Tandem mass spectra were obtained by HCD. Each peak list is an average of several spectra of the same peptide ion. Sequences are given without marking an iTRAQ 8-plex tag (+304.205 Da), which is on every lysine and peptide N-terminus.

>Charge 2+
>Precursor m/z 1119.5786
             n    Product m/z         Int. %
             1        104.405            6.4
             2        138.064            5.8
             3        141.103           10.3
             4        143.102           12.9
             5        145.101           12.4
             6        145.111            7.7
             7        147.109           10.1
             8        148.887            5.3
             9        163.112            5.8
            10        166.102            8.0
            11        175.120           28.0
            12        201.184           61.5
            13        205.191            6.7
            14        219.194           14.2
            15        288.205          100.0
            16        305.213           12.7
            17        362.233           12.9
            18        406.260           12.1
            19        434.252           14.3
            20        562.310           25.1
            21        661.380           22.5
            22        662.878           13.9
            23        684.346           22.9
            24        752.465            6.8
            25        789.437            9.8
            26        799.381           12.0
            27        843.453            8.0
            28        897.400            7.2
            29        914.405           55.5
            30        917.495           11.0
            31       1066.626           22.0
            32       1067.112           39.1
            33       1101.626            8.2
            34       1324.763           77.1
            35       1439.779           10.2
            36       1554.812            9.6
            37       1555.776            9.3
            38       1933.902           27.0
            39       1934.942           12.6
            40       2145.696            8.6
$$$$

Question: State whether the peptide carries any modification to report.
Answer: No, there is none to report.

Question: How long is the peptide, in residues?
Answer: Peptide length = 13 residues.

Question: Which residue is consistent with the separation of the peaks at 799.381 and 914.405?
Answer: The match is aspartate (D): gap 115.024, residue mass 115.027.

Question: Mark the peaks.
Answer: y1 (175.120); y2 (288.205); y8 (1324.763); y8²⁺ (662.878); y9 (1439.779); y10 (1554.812); b1 (406.260); b3 (684.346); b4 (799.381); b5 (914.405); b11-NH3 (1933.902); intact tag (305.213)

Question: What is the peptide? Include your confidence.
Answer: TYDDDPTKYQDLR (99%)

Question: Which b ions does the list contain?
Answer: b1, b3, b4 and b5.